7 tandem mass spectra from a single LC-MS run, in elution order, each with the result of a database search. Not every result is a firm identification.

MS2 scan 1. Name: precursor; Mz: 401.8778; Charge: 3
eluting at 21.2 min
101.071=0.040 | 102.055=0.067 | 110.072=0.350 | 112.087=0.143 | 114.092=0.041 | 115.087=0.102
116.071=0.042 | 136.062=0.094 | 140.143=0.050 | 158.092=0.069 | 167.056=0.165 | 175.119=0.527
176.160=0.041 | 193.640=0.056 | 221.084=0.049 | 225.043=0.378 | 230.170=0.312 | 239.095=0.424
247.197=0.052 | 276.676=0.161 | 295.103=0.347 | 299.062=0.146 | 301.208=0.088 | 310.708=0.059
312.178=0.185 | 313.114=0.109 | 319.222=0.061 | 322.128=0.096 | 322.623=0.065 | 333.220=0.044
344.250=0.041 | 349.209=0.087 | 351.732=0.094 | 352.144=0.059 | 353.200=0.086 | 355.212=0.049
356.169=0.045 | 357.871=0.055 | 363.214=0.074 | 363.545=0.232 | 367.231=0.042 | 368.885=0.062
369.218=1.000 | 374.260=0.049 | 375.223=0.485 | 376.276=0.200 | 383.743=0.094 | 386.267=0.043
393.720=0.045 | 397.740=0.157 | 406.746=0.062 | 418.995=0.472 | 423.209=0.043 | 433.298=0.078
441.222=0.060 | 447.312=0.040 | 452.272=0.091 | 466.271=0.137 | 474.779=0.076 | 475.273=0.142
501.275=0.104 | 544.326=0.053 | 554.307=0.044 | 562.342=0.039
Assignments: 175.12 y1 +R | 312.18 y2 +H | 441.22 y3 +E | 554.31 y4 +L | 193.64 b1²⁺ +(tmt)-R | 158.09 y1-NH3 | 423.21 y3-H2O | 276.68 b3-H3PO4²⁺ | 333.22 b4-H3PO4²⁺ | 397.74 b5-H3PO4²⁺ | 466.27 b6-H3PO4²⁺ | 369.22 prec-H3PO4³⁺ | 102.06 imm. E | 110.07 imm. H | 112.09 imm. R-NH3 | 230.17 whole tag
First choice: (tmt)-RPS(ph)LEHR, probability 0.99
Mods: a TMT 6/10/11-plex tag on the N-terminus and phosphorylation on S3 | Precursor mass error: -0.7 ppm | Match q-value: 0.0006 | Protein match: Fibroblast growth factor receptor substrate 2 (Frs2, Q8C180) | Order taken from the database: P2-S3

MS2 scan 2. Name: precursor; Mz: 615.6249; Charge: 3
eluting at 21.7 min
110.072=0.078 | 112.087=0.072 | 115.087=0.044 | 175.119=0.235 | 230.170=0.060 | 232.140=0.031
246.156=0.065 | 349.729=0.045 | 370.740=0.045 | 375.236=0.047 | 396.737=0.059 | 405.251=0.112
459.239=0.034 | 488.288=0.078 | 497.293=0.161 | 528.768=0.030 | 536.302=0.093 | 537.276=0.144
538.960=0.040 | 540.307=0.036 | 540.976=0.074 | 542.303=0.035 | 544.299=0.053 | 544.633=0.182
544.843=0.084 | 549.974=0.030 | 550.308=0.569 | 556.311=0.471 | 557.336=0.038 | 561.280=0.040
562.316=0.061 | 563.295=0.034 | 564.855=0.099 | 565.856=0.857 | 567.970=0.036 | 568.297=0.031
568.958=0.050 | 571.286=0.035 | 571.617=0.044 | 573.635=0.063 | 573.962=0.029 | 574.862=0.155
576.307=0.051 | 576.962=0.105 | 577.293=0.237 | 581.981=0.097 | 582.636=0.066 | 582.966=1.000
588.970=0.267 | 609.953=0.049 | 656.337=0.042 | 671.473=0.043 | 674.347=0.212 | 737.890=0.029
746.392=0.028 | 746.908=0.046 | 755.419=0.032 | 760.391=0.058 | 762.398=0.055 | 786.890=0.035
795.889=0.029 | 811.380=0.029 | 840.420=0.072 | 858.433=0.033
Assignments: 175.12 y1 +R | 577.29 y5 | 674.35 y6 +P | 370.74 b4²⁺ | 656.34 y6-H2O | 840.42 y8-H3PO4 | 405.25 b5-H3PO4²⁺ | 537.28 b7-H3PO4²⁺ | 786.89 b12-H3PO4²⁺ | 582.97 prec-H3PO4³⁺ | 609.95 prec-NH3³⁺ | 112.09 imm. R-NH3 | 230.17 whole tag
First choice: (tmt)-TRPRS(ph)PS(ph)PVSSER, probability 0.85
Mods: a TMT 6/10/11-plex tag on the N-terminus, phosphorylation on S5 and phosphorylation on S7 | Precursor mass error: -0.9 ppm | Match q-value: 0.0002 | Protein match: Titin (Ttn, A2ASS6) | Order taken from the database: T1-R4, S5-S7, V9-E12

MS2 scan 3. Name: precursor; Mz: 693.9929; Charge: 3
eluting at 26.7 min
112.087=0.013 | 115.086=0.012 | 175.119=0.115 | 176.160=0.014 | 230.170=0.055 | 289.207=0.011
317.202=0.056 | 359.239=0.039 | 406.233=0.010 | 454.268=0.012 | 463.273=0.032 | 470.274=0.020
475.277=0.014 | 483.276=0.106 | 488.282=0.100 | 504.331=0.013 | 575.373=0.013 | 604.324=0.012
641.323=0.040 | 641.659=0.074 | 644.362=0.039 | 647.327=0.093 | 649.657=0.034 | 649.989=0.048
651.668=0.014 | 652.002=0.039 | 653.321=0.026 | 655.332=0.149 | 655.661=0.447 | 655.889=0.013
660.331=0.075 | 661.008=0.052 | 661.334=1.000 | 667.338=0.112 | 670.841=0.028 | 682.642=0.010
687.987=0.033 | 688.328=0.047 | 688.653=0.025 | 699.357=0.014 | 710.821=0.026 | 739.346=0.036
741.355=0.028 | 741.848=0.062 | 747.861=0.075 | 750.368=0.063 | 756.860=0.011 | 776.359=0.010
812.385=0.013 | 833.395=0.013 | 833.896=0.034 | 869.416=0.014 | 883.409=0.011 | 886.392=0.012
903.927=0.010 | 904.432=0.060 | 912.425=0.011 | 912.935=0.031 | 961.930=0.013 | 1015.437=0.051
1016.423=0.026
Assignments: 175.12 y1 +R | 359.24 y3 +LA | 488.28 y4 +E | 660.33 y6 +GD | 750.37 y13²⁺ | 317.20 b1 +(tmt)-S | 653.32 b9²⁺ | 710.82 b10²⁺ +D | 739.35 b11²⁺ +G | 470.27 y4-H2O | 886.39 y8-H2O | 1015.44 y9-H2O | 1016.42 y9-NH3 | 741.36 y13-H2O²⁺ | 741.85 y13-NH3²⁺ | 833.40 y15-H3PO4²⁺ | 483.28 b3-H3PO4 | 475.28 b7-H3PO4²⁺ | 604.32 b9-H3PO4²⁺ | 747.86 b12-H3PO4²⁺ | 812.39 b13-H3PO4²⁺ | 904.43 b15-H3PO4²⁺ | 289.21 a1 | 661.33 prec-H3PO4³⁺ | 687.99 prec-H2O³⁺ | 688.33 prec-NH3³⁺ | 112.09 imm. R-NH3 | 230.17 whole tag
First choice: (tmt)-SPS(ph)PGRREEDGDELAR, probability 0.99
Mods: a TMT 6/10/11-plex tag on the N-terminus and phosphorylation on S3 | Precursor mass error: -0.8 ppm | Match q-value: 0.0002 | Protein match: Oxygen-dependent coproporphyrinogen-III oxidase, mitochondrial (Cpox, P36552) | Order taken from the database: P2-S3, P4-E9, L14-A15

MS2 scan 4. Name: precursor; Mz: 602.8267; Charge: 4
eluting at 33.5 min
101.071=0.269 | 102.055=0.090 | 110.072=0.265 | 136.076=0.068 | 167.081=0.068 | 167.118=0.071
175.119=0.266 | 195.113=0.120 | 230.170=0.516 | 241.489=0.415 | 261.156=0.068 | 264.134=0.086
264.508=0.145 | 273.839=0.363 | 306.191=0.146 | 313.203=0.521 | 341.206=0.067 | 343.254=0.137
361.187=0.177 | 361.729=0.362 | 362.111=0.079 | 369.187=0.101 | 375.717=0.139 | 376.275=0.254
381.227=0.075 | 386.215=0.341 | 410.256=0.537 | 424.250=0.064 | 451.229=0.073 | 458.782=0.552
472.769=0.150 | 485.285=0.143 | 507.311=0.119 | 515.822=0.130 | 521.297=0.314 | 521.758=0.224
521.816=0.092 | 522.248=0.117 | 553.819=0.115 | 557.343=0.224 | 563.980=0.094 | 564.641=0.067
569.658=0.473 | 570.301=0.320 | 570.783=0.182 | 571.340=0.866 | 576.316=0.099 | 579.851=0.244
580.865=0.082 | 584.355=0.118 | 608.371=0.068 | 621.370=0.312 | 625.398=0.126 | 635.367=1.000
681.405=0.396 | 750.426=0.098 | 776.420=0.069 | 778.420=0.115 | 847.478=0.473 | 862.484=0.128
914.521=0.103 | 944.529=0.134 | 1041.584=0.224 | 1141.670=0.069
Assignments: 175.12 y1 +R | 386.22 y3 +PN | 485.29 y4 +V | 584.36 y5 +V | 681.41 y6 +P | 341.21 y6²⁺ | 521.76 y9²⁺ +PPS(ph) | 625.40 b4 | 313.20 b4²⁺ | 361.73 b5²⁺ +P | 410.26 b6²⁺ +P | 458.78 b7²⁺ +P | 507.31 b8²⁺ +P | 1141.67 b9 +Q | 571.34 b9²⁺ | 635.37 b10²⁺ +Q | 369.19 y3-NH3 | 750.43 y7-H3PO4 | 375.72 y7-H3PO4²⁺ | 847.48 y8-H3PO4 | 944.53 y9-H3PO4 | 472.77 y9-H3PO4²⁺ | 1041.58 y10-H3PO4 | 521.30 y10-H3PO4²⁺ | 608.37 b4-NH3 | 167.12 internal-PP-CO | 195.11 internal-PP | 362.11 internal-PPS(ph) | 451.23 internal-PPQQ | 101.07 imm. Q | 230.17 whole tag
First choice: (tmt)-RAPAPPPPQQPPPS(ph)PVVPNR, probability 0.99
Mods: a TMT 6/10/11-plex tag on the N-terminus and phosphorylation on S14 | Precursor mass error: +2.0 ppm | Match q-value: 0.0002 | Protein match: Protein cordon-bleu (Cobl, Q5NBX1) | Order taken from the database: R1-A4, P12-S14, P18-N19

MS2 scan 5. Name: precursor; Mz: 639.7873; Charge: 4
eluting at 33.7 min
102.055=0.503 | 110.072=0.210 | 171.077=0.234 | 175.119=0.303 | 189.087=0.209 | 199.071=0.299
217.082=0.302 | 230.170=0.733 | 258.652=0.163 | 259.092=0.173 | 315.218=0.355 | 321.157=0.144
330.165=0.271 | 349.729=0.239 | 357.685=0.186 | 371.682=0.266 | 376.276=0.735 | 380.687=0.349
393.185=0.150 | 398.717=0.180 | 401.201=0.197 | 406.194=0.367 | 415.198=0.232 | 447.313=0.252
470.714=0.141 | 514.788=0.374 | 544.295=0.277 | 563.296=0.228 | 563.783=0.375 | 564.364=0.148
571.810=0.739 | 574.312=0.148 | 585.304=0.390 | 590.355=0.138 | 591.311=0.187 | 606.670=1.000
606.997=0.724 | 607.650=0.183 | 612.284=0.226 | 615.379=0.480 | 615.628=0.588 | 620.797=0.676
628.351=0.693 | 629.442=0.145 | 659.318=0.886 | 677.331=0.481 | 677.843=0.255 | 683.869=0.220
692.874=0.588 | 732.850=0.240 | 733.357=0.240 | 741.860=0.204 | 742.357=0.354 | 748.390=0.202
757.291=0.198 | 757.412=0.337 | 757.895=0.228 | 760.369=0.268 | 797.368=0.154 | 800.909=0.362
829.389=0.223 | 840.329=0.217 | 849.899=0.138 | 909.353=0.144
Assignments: 175.12 y1 +R | 315.22 y3²⁺ +PK(tmt) | 398.72 y4²⁺ +S(ph) | 620.80 y8²⁺ | 741.86 y10²⁺ +EL | 849.90 y12²⁺ +SE | 757.29 b5 | 349.73 y4-H3PO4²⁺ | 514.79 y7-H3PO4²⁺ | 571.81 y8-H3PO4²⁺ | 612.28 y8-NH3²⁺ | 628.35 y9-H3PO4²⁺ | 692.87 y10-H3PO4²⁺ | 732.85 y10-H2O²⁺ | 800.91 y12-H3PO4²⁺ | 544.30 b4-H3PO4 | 659.32 b5-H3PO4 | 760.37 b6-H3PO4 | 840.33 b6-H2O | 171.08 internal-TS-H2O | 189.09 internal-TS | 199.07 internal-DT-H2O | 217.08 internal-DT | 259.09 internal-EE | 102.06 imm. E | 230.17 whole tag | 733.36 y10-H2O²⁺ iso1 | 742.36 y10²⁺ iso1
First choice: (tmt)-SASS(ph)DTSEELNSQDS(ph)PK(tmt)R, probability 0.35 or (tmt)-S(ph)ASSDTSEELNSQDS(ph)PK(tmt)R, probability 0.30 or (tmt)-SAS(ph)SDTSEELNSQDS(ph)PK(tmt)R, probability 0.30
Positional isomers that this scan does not fully resolve.
Protein match: Na(+)/H(+) exchange regulatory cofactor NHE-RF1 (Nherf1, P70441)

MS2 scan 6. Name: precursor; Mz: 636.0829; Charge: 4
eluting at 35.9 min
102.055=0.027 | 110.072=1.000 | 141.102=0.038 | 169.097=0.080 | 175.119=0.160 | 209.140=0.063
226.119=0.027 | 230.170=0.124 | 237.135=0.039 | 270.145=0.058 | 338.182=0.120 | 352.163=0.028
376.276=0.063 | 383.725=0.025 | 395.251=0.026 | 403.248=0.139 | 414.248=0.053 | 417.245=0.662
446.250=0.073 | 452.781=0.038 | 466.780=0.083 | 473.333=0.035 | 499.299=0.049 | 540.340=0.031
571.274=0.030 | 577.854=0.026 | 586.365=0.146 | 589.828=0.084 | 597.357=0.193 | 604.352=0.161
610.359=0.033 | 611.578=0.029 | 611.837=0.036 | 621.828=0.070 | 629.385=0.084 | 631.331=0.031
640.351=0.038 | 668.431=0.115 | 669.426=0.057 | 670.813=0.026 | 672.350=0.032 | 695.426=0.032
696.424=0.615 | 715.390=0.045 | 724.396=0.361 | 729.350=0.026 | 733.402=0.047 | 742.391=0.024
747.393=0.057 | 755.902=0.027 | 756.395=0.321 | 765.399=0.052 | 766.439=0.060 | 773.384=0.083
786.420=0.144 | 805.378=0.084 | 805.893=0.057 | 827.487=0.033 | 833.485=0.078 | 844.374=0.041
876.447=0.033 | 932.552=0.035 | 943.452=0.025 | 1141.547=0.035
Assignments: 175.12 y1 +R | 446.25 y5²⁺ | 670.81 y9²⁺ | 805.38 y12²⁺ +PAT | 540.34 b4 | 597.36 b5 +G | 696.42 b6 +V | 833.49 b7 +H | 417.25 b7²⁺ | 932.55 b8 +V | 466.78 b8²⁺ | 414.25 y5-CH4SO²⁺ | 621.83 y9-H3PO4²⁺ | 672.35 y10-H3PO4²⁺ | 756.40 y12-H3PO4²⁺ | 773.38 y12-CH4SO²⁺ | 733.40 b14-H2O²⁺ | 668.43 a6 | 141.10 internal-PA-CO | 169.10 internal-PA | 209.14 internal-VH-CO | 226.12 internal-PQ | 237.14 internal-VH | 270.15 internal-PAT | 110.07 imm. H | 230.17 whole tag
First choice: (tmt)-GPGVGVHVPATPQGS(ph)PM(ox)K(tmt)DR, probability 0.90
Mods: a TMT 6/10/11-plex tag on the N-terminus, phosphorylation on S15, oxidation on M17 and a TMT 6/10/11-plex tag on K18 | Precursor mass error: +1.9 ppm | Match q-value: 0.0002 | Protein match: Tubulin-specific chaperone cofactor E-like protein (Tbcel, Q8C5W3) | Order taken from the database: G1-V4, P9-T11, P12-S15, P16-D19

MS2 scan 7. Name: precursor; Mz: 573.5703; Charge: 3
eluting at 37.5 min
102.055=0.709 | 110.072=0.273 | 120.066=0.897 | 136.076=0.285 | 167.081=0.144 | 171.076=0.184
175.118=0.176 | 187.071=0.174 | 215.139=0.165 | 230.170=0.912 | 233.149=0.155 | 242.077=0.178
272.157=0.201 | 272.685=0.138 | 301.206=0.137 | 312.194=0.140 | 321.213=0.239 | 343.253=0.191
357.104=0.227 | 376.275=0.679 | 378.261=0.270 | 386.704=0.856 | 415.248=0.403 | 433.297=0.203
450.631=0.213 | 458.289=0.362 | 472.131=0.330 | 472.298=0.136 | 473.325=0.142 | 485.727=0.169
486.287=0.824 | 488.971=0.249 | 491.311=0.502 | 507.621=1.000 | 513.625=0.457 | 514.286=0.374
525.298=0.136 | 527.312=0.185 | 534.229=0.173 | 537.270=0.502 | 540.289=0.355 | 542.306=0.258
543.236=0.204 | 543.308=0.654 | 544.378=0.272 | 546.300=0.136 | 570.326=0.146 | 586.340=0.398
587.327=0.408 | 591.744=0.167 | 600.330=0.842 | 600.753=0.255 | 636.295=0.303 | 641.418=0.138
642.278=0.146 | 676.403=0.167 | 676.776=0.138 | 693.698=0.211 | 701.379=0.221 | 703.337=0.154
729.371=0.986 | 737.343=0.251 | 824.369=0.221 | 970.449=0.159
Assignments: 120.07 y1 +T | 233.15 y2 +L | 301.21 b1 +(tmt)-A | 415.25 b3 +GG | 486.29 b4 +A | 543.31 b5 +G | 600.33 b6 +G | 729.37 b7 +E | 102.06 y1-H2O | 215.14 y2-H2O | 525.30 b5-H2O | 970.45 b10-H3PO4 | 458.29 a4 | 701.38 a7 | 230.17 whole tag
First choice: (tmt)-AGGAGGEGS(ph)DDDTSLT, probability 0.98
Mods: a TMT 6/10/11-plex tag on the N-terminus and phosphorylation on S9 | Precursor mass error: +0.5 ppm | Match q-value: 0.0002 | Protein match: START domain-containing protein 10 (Stard10, Q9JMD3) | Order taken from the database: G8-S14

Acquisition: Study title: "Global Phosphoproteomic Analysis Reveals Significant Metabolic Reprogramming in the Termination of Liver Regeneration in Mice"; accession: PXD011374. The sample is from Mus musculus. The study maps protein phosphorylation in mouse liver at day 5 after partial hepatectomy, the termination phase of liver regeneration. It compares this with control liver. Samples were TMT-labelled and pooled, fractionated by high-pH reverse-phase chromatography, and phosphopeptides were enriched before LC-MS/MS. The digesting enzyme was trypsin. Spectra were recorded on Q Exactive Plus using HCD fragmentation.